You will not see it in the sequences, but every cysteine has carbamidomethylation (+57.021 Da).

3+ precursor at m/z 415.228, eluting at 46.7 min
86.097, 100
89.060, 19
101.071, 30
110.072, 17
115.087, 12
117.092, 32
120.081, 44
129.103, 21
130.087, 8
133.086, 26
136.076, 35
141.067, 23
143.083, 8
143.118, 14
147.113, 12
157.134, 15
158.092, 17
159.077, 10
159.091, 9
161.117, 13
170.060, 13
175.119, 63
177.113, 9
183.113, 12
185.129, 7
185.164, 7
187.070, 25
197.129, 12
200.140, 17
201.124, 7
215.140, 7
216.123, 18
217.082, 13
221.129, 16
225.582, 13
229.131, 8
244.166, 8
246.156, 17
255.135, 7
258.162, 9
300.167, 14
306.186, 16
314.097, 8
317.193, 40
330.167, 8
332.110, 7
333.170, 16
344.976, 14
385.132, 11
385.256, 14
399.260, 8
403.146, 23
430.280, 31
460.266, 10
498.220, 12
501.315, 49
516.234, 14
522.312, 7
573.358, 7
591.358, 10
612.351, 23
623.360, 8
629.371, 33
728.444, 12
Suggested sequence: ADTDIVQALAAR (secure)
Mods: none; Molecular formula: C52H90N16O19; Calculated monoisotopic mass: 1242.6568 Da; Share of listed intensity explained: 53%; Bond coverage: 9 of 11; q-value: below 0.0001; Species: Streptomyces peucetius; Measured neutral mass: 1242.662 Da; Order not shown by the fragments: A1-D2, T3-D4
Fragment annotation:
  86.097 immonium L/I
  175.119 y1
  501.315 y5
  317.193 y3
  629.371 y6
  430.280 y4
  101.071 immonium Q
  187.070 b2
  612.351 y6-NH3
  403.146 b4
  246.156 y2
  158.092 y1-NH3
  157.134 int. AL-CO
  516.234 b5
  300.167 y3-NH3
  217.082 int. DT
  115.087 int. AA-CO
  498.220 b5-H2O
  728.444 y7
  385.132 b4-H2O
  159.077 a2
  330.167 int. TDI
  314.097 int. DTD-H2O
  143.083 int. AA
  229.131 y2-NH3
  185.129 int. AL
  332.110 int. DTD

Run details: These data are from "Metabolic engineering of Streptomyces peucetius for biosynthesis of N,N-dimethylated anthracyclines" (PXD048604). Material from Streptomyces peucetius subsp. caesius was analysed. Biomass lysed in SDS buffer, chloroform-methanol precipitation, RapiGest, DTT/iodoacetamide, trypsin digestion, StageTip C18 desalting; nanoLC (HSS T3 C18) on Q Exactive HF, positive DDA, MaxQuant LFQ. The protease used was trypsin. Instrument: Q Exactive HF; fragmentation: HCD.